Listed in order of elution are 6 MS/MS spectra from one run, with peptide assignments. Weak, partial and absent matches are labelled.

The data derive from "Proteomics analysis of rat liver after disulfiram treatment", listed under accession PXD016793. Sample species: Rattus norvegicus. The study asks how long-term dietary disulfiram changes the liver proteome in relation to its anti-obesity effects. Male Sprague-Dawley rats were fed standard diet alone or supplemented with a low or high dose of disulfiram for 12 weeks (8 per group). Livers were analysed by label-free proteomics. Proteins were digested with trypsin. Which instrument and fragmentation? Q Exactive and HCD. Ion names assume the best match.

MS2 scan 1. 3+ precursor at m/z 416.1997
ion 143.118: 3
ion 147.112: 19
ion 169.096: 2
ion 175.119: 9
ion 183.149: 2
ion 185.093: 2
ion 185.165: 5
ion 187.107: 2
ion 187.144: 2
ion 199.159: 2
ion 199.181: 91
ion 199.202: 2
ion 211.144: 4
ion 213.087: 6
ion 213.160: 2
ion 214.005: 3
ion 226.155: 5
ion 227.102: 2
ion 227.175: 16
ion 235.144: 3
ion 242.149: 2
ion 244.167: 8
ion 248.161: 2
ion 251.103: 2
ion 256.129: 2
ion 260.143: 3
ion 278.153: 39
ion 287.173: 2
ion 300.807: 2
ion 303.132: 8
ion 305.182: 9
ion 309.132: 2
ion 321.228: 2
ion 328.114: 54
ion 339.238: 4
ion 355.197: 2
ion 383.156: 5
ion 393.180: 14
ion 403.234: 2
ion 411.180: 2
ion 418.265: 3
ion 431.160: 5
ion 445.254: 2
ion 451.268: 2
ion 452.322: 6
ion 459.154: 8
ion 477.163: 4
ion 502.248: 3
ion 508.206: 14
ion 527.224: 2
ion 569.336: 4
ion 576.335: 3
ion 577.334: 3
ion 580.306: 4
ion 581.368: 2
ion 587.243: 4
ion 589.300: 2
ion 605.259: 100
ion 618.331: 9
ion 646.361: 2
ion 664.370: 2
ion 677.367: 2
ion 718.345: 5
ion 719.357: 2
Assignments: no assignments
Hits: none found
Measured neutral mass: 1245.577 Da

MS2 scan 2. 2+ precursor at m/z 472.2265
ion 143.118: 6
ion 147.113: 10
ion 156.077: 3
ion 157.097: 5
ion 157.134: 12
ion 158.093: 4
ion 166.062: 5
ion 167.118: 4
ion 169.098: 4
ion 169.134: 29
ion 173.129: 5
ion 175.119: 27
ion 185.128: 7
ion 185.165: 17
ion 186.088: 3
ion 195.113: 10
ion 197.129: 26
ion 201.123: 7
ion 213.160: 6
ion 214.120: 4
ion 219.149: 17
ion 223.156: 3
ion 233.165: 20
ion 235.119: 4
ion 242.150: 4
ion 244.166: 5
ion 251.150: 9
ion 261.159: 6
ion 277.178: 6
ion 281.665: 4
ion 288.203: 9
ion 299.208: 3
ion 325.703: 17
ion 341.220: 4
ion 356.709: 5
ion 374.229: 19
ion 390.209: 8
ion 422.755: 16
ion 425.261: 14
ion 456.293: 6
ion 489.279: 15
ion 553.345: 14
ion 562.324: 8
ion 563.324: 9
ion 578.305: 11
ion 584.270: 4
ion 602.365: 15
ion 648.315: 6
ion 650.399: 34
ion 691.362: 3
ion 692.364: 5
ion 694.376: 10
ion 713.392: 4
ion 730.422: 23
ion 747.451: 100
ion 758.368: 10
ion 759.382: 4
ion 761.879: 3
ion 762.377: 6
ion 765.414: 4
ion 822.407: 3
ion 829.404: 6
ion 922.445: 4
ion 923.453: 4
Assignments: no assignments
Hits: not identified
Measured neutral mass: 942.438 Da

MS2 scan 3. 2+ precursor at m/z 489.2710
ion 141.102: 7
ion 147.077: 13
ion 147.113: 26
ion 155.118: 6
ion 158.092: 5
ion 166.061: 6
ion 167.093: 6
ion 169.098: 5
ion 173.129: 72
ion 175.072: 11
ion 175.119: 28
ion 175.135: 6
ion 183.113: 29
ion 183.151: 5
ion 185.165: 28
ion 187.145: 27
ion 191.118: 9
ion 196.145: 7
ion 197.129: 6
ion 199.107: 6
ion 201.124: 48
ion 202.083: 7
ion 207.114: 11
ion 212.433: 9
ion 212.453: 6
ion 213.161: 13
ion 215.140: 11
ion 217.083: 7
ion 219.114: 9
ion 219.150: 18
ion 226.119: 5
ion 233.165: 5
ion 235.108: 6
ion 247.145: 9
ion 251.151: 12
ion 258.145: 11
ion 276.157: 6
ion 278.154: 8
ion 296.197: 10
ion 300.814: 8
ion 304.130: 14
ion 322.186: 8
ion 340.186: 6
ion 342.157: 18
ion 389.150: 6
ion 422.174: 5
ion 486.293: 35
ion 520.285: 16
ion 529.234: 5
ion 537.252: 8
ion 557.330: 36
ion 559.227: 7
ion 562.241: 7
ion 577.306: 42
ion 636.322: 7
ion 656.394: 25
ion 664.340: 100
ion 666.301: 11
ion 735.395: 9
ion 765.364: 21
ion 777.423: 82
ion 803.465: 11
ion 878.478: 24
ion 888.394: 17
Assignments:
* 147.113 = y1 +K
* 276.157 = y2 +E
* 486.293 = y4 +PL
* 557.330 = y5 +A
* 656.394 = y6 +V
* 803.465 = y7 +F
* 175.072 = b2 +SS
* 258.145 = y2-H2O
* 304.130 = b3-H2O
* 147.077 = a2
Hits:
  SSFVAPLEK 0.95
PTMs: none; Formula: C45H72N10O14; Intensity explained: 18%; Measured neutral mass: 976.527 Da

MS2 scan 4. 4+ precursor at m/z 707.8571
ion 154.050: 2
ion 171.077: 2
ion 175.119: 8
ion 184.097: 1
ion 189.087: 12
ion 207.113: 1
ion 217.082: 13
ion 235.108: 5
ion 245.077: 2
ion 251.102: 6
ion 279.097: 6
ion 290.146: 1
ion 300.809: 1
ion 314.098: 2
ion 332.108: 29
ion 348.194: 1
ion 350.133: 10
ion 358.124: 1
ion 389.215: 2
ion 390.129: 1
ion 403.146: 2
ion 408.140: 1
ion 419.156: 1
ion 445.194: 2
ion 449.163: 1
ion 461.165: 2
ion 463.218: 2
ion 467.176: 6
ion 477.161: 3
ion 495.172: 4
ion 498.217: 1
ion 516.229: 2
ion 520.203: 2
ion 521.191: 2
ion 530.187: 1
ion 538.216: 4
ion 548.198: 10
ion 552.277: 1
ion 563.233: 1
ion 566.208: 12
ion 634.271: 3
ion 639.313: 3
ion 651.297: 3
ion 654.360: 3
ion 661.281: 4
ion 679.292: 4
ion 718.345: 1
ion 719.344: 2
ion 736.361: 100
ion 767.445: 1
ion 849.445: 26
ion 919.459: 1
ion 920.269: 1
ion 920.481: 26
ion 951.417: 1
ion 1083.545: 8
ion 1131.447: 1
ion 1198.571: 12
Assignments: no assignments
Hits: no reliable match
Measured neutral mass: 2827.399 Da
Some peaks fit a peptide that may have been co-isolated: SEDYALPSYVDR (2+, m/z 707.82): y1 175.119, b2 217.082, y2 290.146, b3 332.108, y3 389.215, b4 495.172, y4 552.277, b5 566.208, y5 639.313, b6 679.292, y6 736.361, y7 849.445, y8 920.481, y9 1083.545, y10 1198.571

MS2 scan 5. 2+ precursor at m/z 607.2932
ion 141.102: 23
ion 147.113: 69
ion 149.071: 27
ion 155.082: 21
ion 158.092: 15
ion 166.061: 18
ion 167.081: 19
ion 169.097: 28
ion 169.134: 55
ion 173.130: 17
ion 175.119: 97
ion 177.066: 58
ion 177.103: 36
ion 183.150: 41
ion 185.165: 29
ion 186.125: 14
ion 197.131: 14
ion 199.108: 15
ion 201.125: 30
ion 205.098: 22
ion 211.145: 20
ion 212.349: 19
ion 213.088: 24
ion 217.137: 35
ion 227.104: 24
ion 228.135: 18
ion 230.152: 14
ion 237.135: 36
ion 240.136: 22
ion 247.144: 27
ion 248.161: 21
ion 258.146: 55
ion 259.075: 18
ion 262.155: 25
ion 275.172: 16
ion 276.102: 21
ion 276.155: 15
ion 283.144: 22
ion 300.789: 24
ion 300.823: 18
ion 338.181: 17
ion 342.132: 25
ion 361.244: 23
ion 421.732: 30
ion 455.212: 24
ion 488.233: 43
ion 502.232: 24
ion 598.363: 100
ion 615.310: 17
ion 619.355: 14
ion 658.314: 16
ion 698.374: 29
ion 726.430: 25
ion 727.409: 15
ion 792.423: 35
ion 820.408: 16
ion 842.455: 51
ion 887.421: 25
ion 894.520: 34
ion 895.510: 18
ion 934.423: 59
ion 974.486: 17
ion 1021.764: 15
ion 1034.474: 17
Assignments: no assignments
Hits: unassigned
Measured neutral mass: 1212.572 Da

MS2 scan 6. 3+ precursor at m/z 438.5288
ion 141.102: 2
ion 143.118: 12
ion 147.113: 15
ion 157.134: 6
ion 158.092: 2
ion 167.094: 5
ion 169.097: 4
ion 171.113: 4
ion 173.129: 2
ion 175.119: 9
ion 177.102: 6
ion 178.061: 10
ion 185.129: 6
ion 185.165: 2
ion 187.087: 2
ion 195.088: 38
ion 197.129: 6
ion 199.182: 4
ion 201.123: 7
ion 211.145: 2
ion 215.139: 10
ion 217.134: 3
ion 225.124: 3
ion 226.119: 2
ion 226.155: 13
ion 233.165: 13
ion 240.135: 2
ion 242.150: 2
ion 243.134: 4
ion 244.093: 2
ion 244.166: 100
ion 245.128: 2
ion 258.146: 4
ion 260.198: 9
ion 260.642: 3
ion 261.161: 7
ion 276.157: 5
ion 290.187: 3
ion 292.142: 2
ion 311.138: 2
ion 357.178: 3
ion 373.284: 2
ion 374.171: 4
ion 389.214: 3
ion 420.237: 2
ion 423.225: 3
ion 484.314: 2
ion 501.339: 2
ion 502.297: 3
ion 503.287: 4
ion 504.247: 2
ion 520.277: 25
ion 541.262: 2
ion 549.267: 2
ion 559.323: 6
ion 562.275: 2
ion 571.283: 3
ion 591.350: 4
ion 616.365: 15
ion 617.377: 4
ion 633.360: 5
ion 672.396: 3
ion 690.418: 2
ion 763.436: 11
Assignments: no assignments
Hits: none found
Measured neutral mass: 1312.565 Da